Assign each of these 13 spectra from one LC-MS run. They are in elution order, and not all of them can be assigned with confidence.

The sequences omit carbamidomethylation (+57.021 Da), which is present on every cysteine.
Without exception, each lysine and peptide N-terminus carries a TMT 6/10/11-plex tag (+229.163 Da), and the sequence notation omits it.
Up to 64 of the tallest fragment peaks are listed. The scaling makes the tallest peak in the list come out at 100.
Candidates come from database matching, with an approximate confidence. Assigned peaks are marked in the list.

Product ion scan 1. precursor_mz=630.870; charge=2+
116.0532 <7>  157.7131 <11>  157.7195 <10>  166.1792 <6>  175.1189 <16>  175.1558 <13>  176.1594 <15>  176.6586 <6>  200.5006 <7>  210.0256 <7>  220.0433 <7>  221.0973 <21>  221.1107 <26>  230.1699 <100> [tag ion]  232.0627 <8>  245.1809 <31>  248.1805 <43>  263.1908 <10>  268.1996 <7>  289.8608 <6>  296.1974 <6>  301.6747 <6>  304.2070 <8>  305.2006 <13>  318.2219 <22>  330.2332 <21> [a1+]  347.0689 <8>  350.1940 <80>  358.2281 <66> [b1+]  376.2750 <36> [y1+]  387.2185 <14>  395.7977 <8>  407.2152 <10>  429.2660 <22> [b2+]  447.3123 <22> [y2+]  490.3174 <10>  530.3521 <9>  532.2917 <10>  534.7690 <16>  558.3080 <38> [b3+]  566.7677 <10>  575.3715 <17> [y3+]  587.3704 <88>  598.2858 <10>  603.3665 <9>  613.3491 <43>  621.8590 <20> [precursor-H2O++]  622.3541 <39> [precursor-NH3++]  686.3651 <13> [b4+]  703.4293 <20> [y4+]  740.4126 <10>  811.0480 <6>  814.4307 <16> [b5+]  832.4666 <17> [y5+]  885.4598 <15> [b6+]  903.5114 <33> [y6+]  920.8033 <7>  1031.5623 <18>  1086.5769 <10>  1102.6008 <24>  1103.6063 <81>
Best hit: QAEQQAK
Conf.: high, 99%
Lower-ranked matches: none in contention
Bonds covered: 6 of 6
Protein's organism: Oceanidesulfovibrio marinus
Observed mass: 1259.725 Da

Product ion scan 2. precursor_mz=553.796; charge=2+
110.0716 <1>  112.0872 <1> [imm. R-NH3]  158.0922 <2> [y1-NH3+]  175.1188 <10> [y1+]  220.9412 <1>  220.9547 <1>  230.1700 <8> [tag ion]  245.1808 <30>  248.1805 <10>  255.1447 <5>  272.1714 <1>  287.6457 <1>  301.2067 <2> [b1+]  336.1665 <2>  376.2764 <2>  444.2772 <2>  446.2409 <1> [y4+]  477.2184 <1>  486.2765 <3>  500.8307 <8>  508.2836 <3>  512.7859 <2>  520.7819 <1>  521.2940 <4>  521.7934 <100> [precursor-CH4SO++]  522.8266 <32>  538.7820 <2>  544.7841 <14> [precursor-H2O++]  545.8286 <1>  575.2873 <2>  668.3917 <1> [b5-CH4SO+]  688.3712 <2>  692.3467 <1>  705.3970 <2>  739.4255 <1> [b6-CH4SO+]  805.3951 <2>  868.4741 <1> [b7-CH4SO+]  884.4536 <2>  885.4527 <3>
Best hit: AM(+15.99)NVAAER
Conf.: medium, 75%
Lower-ranked matches: SEELM(+15.99)PR [very low, 10%]
The evidence is split between these peptides.
Observed mass: 1105.577 Da

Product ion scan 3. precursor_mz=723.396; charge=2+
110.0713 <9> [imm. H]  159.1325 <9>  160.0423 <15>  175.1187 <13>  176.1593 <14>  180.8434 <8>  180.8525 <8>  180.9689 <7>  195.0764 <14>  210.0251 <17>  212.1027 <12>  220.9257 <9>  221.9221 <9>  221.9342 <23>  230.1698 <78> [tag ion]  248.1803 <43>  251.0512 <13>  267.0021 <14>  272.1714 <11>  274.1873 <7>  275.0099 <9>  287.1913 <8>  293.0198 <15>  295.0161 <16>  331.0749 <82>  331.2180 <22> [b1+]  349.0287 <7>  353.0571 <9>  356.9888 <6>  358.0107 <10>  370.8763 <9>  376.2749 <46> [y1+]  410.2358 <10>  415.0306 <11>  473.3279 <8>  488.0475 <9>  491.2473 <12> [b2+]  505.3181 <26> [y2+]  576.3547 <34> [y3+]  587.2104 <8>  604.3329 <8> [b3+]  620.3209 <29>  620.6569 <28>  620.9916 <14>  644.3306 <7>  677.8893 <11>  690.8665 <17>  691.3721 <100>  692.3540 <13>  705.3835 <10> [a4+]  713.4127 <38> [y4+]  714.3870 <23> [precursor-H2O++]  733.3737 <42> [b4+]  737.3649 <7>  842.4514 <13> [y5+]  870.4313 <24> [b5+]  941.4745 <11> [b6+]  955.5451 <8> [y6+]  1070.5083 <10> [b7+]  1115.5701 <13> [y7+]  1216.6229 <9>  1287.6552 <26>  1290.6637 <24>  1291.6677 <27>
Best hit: TCLEHAEK
Conf.: high, 99%
Lower-ranked matches: none in contention
Bonds covered: 7 of 7
Protein's organism: Oceanidesulfovibrio marinus
Observed mass: 1444.777 Da

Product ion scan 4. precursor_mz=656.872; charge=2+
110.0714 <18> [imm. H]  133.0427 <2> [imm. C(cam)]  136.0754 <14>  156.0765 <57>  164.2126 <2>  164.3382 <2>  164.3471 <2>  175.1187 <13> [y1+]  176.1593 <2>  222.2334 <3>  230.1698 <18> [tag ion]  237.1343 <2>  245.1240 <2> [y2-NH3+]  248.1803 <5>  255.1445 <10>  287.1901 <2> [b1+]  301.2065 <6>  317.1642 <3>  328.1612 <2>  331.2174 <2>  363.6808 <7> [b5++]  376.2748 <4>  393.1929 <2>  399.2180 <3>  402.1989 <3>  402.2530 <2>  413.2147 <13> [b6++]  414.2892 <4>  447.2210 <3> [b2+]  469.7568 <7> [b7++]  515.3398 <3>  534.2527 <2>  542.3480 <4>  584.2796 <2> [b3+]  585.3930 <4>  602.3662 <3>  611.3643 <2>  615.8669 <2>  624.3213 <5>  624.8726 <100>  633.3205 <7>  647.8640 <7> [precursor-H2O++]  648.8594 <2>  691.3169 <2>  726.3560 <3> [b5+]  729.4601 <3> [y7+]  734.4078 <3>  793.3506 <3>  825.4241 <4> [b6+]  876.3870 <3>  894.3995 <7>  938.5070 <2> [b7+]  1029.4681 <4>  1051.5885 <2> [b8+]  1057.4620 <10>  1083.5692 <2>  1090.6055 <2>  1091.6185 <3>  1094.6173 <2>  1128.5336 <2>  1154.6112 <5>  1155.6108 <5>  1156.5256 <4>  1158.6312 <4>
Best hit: GCHAAVLLSR
Conf.: high, 99%
Lower-ranked matches: none in contention
Bonds covered: 8 of 9
Observed mass: 1311.729 Da

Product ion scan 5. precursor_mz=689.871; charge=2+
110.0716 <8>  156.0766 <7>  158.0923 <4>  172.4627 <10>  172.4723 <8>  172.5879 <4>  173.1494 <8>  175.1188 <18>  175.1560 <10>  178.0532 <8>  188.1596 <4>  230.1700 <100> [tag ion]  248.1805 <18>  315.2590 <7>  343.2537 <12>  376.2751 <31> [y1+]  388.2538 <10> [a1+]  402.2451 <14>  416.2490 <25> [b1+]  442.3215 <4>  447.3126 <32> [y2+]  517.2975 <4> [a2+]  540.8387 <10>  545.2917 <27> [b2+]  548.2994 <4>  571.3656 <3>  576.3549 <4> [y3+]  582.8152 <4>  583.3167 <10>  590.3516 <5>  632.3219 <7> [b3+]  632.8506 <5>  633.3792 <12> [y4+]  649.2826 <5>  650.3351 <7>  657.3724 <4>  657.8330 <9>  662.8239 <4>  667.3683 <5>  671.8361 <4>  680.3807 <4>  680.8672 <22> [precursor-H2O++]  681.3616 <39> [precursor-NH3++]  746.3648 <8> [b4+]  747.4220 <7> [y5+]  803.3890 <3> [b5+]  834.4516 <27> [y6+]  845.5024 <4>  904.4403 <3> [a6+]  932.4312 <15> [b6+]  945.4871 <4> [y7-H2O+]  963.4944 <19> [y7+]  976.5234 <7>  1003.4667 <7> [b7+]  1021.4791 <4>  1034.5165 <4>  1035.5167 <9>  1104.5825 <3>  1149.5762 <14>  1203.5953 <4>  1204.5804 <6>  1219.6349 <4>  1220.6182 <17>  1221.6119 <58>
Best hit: WESNGEAK
Conf.: high, 99%
Lower-ranked matches: none in contention
Bonds covered: 7 of 7
Protein's organism: Oceanidesulfovibrio marinus
Observed mass: 1377.727 Da

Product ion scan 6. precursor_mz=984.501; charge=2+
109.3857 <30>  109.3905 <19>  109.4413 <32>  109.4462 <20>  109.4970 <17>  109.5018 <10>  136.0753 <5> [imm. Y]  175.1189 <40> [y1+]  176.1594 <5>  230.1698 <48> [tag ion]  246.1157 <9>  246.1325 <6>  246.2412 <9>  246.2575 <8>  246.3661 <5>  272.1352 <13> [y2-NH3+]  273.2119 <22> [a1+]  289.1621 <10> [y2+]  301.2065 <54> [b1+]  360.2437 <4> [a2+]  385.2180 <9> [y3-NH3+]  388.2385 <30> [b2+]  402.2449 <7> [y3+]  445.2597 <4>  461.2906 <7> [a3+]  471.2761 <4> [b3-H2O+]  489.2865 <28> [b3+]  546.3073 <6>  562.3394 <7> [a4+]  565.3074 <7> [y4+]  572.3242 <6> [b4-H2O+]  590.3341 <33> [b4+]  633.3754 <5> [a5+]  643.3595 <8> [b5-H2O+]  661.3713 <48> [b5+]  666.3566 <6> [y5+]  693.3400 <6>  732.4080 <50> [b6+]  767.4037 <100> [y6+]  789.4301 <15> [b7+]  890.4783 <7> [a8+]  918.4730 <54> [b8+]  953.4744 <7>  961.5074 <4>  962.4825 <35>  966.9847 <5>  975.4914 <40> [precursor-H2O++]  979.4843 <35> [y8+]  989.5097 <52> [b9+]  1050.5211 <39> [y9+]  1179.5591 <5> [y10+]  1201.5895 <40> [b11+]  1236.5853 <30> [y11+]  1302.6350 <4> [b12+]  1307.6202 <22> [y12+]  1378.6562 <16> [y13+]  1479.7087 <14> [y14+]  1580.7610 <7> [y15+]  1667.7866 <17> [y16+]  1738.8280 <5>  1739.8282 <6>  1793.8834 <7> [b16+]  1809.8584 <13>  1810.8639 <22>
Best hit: ASTTAAGEAPDTTYLNR
Conf.: high, 99%
Lower-ranked matches: none in contention
Bonds covered: 15 of 16
Observed mass: 1966.987 Da

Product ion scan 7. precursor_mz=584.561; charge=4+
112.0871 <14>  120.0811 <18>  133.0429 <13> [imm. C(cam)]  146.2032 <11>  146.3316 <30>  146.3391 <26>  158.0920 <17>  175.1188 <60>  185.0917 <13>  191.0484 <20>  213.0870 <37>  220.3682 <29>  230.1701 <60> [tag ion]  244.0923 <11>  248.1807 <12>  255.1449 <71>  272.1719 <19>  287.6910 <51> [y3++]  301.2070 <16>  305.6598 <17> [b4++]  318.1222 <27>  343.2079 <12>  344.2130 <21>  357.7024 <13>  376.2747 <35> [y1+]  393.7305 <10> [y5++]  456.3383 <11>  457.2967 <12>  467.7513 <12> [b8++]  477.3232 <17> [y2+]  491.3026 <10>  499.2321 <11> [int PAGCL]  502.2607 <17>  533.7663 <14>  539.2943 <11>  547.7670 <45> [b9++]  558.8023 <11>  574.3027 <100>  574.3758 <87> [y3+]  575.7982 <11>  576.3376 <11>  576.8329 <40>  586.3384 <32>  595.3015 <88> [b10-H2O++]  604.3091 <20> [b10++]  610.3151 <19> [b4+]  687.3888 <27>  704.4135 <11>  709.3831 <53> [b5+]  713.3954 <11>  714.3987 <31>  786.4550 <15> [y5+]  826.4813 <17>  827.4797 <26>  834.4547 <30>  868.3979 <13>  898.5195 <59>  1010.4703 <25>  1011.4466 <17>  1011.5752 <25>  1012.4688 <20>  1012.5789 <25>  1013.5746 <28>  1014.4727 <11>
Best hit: DGHAVPAGCLVQDPDPTK
Conf.: high, 99%
Lower-ranked matches: none in contention
Bonds covered: 9 of 17
Observed mass: 2334.215 Da
Further peaks fit a co-eluting peptide: NLEQLAPR, charge 2, m/z 585.35; its peaks: y1+ 175.1188, y2+ 272.1719, y3+ 343.2079, b2+ 457.2967, b3+ 586.3384, y6+ 713.3954, b4+ 714.3987, y7+ 826.4813, b5+ 827.4797, b6+ 898.5195

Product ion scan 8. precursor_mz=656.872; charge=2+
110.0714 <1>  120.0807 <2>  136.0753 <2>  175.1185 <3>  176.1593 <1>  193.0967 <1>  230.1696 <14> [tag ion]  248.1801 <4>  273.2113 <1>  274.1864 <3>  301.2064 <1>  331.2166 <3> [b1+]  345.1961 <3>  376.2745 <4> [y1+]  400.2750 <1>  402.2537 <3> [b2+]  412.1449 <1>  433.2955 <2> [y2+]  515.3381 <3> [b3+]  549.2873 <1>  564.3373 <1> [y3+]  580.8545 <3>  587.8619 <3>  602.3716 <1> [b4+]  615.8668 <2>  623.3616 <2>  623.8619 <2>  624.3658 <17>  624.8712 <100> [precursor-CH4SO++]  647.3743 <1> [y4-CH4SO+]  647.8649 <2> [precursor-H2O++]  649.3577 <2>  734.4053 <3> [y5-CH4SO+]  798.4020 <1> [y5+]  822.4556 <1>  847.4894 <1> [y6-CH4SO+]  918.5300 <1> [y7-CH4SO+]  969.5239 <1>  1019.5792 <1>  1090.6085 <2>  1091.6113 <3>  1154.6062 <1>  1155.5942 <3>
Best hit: TALSM(+15.99)MGK
Conf.: fairly high, 85%
Lower-ranked matches: none in contention
Bonds covered: 7 of 7
Protein's organism: Oceanidesulfovibrio marinus
Observed mass: 1311.729 Da

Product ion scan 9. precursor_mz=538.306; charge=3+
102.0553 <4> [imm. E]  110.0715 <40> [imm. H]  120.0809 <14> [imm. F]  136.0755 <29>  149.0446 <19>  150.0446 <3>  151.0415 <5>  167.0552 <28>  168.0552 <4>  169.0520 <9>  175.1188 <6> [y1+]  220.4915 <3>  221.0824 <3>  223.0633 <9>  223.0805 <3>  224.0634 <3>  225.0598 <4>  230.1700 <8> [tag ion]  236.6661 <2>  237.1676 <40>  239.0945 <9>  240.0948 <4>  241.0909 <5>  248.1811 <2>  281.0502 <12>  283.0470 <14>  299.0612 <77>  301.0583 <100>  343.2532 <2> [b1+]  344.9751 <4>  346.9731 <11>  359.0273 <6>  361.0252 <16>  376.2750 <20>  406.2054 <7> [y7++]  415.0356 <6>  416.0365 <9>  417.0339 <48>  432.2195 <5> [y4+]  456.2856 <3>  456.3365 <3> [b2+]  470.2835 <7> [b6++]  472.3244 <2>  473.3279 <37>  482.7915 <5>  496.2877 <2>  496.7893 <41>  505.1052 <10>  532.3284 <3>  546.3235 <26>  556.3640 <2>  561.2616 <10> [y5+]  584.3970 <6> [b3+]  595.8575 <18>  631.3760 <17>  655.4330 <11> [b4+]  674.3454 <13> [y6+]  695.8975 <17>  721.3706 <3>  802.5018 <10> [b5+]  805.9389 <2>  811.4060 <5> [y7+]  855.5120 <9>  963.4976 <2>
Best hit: LLQAFHLEAGER
Conf.: high, 99%
Lower-ranked matches: none in contention
Bonds covered: 9 of 11
Observed mass: 1611.896 Da

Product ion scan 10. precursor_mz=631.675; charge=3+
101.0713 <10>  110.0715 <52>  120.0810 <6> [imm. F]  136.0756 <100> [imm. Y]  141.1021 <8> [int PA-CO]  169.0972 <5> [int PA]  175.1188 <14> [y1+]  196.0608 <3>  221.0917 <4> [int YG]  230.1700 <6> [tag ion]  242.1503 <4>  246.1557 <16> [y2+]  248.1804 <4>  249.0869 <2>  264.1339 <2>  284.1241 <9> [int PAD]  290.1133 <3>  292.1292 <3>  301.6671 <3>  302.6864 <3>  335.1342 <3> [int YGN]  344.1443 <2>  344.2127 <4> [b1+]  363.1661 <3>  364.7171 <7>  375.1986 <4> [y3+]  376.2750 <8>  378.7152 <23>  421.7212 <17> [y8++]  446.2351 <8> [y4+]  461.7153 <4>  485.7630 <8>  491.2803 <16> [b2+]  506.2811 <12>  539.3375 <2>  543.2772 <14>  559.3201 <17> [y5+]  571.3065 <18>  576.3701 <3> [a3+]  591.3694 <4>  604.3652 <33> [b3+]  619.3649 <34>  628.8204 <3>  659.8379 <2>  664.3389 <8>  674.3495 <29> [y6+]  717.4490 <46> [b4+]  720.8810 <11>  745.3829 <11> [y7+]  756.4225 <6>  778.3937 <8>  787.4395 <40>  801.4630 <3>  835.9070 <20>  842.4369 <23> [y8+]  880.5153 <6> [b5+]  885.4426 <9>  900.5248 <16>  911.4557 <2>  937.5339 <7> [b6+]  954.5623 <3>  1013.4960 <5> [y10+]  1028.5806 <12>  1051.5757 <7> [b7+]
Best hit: NFLLYGNPADLAEAR
Conf.: high, 99%
Lower-ranked matches: none in contention
Bonds covered: 14 of 14
Observed mass: 1892.003 Da

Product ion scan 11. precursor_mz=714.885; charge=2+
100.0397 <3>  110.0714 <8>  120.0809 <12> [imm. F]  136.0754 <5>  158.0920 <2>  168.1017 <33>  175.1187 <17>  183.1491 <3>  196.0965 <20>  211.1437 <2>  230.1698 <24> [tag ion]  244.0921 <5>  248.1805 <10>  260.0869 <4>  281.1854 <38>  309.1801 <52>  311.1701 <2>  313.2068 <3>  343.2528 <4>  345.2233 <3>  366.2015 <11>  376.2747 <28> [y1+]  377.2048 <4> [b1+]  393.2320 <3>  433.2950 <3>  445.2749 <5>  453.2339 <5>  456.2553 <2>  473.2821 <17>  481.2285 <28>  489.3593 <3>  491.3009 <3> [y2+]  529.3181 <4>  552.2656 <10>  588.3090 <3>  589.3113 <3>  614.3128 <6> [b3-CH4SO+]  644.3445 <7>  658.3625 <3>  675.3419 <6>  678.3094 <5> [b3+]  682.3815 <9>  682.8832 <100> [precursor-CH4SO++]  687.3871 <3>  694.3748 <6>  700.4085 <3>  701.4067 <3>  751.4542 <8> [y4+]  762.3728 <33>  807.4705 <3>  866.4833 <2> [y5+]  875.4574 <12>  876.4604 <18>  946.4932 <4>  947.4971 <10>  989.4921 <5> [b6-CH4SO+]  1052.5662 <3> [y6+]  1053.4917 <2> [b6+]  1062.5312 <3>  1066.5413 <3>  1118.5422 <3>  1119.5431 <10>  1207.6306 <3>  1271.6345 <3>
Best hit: M(+15.99)WDFLDK
Conf.: fairly high, 90%
Lower-ranked matches: none in contention
Bonds covered: 5 of 6
Protein's organism: Oceanidesulfovibrio marinus
Observed mass: 1427.755 Da

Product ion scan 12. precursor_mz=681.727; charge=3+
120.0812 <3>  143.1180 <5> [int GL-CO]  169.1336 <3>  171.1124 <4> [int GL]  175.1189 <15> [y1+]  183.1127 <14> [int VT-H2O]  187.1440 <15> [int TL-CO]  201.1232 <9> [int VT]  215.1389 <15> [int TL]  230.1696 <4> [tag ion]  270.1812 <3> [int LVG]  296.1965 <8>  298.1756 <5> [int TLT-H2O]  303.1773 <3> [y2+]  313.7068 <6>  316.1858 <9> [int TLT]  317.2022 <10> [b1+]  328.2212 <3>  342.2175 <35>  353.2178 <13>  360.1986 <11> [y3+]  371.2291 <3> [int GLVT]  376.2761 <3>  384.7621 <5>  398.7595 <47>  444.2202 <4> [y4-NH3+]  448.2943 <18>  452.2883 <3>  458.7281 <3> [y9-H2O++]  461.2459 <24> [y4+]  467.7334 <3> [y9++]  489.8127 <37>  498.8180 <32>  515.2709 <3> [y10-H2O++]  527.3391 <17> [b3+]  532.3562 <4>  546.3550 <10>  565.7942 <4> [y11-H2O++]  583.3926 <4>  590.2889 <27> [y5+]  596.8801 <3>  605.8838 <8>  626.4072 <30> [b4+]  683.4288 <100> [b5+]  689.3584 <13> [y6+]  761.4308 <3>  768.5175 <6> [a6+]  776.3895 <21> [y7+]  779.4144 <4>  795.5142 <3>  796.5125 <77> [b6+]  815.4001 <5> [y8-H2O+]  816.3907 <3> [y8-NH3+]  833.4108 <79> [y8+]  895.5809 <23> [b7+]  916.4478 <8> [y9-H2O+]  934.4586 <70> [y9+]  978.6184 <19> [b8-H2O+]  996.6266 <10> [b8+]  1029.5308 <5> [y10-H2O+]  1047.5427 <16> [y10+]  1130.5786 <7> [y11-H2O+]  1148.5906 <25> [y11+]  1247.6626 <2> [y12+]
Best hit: SPLVGLVTLTGSVETGQR
Conf.: high, 99%
Lower-ranked matches: none in contention
Bonds covered: 16 of 17
Observed mass: 2042.159 Da

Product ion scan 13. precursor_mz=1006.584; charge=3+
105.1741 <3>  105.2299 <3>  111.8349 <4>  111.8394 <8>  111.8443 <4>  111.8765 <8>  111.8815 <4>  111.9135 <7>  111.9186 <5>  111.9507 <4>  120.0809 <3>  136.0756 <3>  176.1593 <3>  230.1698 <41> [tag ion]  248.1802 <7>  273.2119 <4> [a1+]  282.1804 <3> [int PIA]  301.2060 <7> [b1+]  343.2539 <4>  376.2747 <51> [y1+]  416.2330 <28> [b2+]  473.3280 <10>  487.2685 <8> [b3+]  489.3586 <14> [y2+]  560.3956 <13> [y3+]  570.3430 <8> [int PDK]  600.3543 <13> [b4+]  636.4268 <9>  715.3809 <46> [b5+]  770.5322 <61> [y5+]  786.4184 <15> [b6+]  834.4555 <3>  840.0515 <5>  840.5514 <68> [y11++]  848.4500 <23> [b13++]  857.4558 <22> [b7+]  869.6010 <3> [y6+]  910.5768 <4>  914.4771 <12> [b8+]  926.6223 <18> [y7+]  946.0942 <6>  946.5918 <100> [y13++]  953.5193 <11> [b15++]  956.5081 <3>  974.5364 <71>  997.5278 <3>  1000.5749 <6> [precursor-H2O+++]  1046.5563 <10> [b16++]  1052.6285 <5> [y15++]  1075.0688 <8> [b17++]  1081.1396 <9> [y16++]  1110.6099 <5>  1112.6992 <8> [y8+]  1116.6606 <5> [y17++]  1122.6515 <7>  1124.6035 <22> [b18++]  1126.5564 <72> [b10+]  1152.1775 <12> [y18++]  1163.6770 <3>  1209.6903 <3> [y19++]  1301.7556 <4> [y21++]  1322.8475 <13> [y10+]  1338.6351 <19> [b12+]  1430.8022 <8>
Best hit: ADALDAAGPDPDKPLWGVPIAIK
Conf.: high, 99%
Lower-ranked matches: none in contention
Bonds covered: 18 of 22
Protein's organism: Oceanidesulfovibrio marinus
Observed mass: 3016.730 Da

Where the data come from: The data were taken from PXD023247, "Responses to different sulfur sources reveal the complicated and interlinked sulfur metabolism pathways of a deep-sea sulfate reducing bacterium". The biological source of the sample is Oceanidesulfovibrio marinus. A sulfate-reducing bacterium isolated from deep-sea cold seep sediment was grown in sulfate-reducing medium with different added sulfur sources (sulfate, thiosulfate, sulfite, sulfide) or incubated in situ at a cold seep versus the laboratory, and its proteome was compared by TMT-labelled quantitative proteomics. The runs are high-pH reverse-phase fractions of a pooled TMT-labelled peptide mixture. Experimental condition: run type: fraction series; strain: CS1; material: cells. enzyme=trypsin. Precursors were fragmented using HCD; instrument: Q Exactive Plus.